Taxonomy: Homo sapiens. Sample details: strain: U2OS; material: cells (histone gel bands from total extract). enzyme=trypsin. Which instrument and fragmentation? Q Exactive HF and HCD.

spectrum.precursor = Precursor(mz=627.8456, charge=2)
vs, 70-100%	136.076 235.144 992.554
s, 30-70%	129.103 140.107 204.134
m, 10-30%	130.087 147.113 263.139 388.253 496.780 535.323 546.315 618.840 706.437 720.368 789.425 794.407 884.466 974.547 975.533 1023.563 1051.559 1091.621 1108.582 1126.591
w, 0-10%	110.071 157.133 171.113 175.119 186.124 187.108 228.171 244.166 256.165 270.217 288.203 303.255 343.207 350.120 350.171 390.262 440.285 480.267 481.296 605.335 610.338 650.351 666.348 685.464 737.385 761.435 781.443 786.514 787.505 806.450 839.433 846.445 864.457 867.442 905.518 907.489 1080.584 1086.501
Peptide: YVSVRDFK[Propionyl]GK (0.90)
Modifications: propionylation on K8; Monoisotopic mass: 1253.6768 Da; Precursor error: -0.1 ppm; Share of listed intensity explained: 71%; Cleavages seen: 9 of 9; Protein match: Activated RNA polymerase II transcriptional coactivator p15 (SUB1, P53999); Position in protein: 71-80; Taxon: Homo sapiens; Measured neutral mass: 1253.677 Da; Order taken from the database: none
Peak identities:
- 129.103: y1-H2O
- 130.087: y1-NH3
- 136.076: imm. Y
- 147.113: y1
- 186.124: y2-H2O
- 187.108: y2-NH3
- 204.134: y2
- 235.144: a2
- 263.139: b2
- 343.207: internal-SVR
- 350.171: b3
- 388.253: y3
- 496.780: y8 2+
- 535.323: y4
- 546.315: y9 2+
- 605.335: b5
- 618.840: p-H2O 2+
- 650.351: y5
- 720.368: b6
- 789.425: y6-NH3
- 806.450: y6
- 867.442: b7
- 905.518: y7
- 974.547: y8-H2O
- 975.533: y8-NH3
- 992.554: y8
- 1023.563: a8
- 1051.559: b8
- 1080.584: a9
- 1091.621: y9
- 1108.582: b9